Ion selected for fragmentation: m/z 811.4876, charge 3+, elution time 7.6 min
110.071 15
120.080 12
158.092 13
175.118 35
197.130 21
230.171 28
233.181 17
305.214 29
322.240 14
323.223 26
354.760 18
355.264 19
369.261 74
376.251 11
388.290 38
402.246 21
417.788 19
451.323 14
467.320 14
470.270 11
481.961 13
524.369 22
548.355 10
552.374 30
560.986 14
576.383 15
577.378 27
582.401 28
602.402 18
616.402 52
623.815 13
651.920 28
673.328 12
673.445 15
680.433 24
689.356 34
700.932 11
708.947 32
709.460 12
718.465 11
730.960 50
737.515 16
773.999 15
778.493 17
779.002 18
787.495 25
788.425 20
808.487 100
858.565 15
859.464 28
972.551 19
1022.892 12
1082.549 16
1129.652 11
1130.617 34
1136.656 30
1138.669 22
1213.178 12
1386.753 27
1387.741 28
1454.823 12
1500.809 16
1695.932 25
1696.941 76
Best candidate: (+304.21)-K(+304.21)PVLGQAGTLAVGTEGGLR
How sure: 99%
Other possibilities: n/a
Theoretical neutral mass: 2431.4408 Da; Explained intensity: 43%; Protein: Alpha-mannosidase 2C1 (MAN2C1, Q9NTJ4); Residues: 750-768; Species: Homo sapiens; Precursor neutral mass: 2431.441 Da; Order taken from the database: L4-G5, G13-E15, G16-L18
Peaks accounted for: 158.092 (y1-NH3), 175.118 (y1), 197.130 (int PV), 305.214 (cleaved tag), 369.261 (b1++), 402.246 (y4), 417.788 (b2++), 467.320 (b3++), 552.374 (b5++), 616.402 (b6++), 651.920 (b7++), 680.433 (b8++), 689.356 (y7), 730.960 (b9++), 737.515 (b1), 778.493 (b10-H2O++), 779.002 (b10-H2O++ 13C), 787.495 (b10++), 788.425 (y8), 859.464 (y9), 972.551 (y10), 1130.617 (y12), 1695.932 (y18)

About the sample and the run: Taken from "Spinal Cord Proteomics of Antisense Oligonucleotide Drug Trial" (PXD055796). This sample is of Homo sapiens origin. The proteins underwent trypsin digestion. Mass spectrometer: Orbitrap Astral. Fragmentation method: HCD.